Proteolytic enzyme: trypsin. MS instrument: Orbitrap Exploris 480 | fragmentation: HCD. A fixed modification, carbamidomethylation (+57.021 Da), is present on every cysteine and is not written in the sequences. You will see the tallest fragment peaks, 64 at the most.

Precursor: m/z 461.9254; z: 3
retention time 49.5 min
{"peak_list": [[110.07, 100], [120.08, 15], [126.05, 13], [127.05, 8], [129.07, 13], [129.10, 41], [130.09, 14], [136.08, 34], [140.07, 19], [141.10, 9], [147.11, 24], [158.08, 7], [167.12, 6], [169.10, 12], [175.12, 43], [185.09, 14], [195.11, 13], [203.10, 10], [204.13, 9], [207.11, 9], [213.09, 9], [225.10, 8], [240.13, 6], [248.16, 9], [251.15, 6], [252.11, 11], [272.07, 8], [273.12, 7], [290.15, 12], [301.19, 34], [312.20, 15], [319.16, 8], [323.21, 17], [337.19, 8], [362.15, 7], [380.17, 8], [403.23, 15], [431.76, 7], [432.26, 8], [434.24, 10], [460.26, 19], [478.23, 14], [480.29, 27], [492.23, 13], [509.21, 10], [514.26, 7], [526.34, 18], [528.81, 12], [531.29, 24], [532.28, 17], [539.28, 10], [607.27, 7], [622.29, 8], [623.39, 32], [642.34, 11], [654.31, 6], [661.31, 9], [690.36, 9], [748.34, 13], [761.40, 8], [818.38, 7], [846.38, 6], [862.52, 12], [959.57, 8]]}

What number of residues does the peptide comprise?
14 residues in total.

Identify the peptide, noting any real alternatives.
ETPPPPAAPPKPGK
Chance of being right: 0.99

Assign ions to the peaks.
147.11  y1
204.13  y2
301.19  y3
526.34  y5
623.39  y6
312.20  y6++
862.52  y9
431.76  y9++
959.57  y10
480.29  y10++
528.81  y11++
129.10  y1-H2O
130.09  y1-NH3
213.09  b2-H2O
203.10  a2
240.13  internal-PAA
323.21  internal-PPK
337.19  internal-PPAA
434.24  internal-PPPAA
460.26  internal-PPPPA
531.29  internal-PPPPAA